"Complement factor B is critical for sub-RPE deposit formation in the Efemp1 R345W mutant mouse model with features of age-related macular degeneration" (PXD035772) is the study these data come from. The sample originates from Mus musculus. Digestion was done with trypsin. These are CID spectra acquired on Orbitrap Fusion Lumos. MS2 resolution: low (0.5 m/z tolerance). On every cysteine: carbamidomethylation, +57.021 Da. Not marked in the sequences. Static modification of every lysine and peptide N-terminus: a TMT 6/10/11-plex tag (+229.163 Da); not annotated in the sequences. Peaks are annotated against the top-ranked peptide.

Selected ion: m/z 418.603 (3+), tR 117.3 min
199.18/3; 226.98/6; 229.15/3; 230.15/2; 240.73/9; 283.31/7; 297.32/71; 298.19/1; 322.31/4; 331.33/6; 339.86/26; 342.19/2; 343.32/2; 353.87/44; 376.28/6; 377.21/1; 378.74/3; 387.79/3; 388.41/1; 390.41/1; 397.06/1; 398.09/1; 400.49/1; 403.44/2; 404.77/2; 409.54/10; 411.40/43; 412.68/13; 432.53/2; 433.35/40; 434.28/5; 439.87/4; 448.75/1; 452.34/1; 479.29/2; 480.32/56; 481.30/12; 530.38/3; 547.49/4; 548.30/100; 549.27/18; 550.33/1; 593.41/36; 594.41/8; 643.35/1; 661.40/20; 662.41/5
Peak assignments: 376.28 = y1+ +K, 433.35 = y2+ +G, 548.30 = y3+ +D, 661.40 = y4+ +L, 331.33 = y4++, 387.79 = y5++ +L, 343.32 = b1+ +L, 480.32 = b2+ +H, 240.73 = b2++, 593.41 = b3+ +L, 297.32 = b3++, 353.87 = b4++ +L, 411.40 = b5++ +D, 439.87 = b6++ +G, 530.38 = y3-H2O+, 322.31 = y4-H2O++, 378.74 = y5-H2O++, 412.68 = precursor-H2O+++, 377.21 = y1+ M+1, 434.28 = y2+ M+1, 481.30 = b2+ M+1, 549.27 = y3+ M+1, 594.41 = b3+ M+1, 662.41 = y4+ M+1
Potential peptides:
1. LHLLDGK (prob. 99%)
Modified residues: only the fixed ones; Chemical formula: C52[13C]8H102N12[15N]2O14; Monoisotopic mass: 1252.7909 Da; Intensity explained: 86%; Bond coverage: 6 of 6; Taxon: Mus musculus; Neutral mass: 1252.787 Da; Cleavage: one end was not made by the enzyme; Order taken from the database: none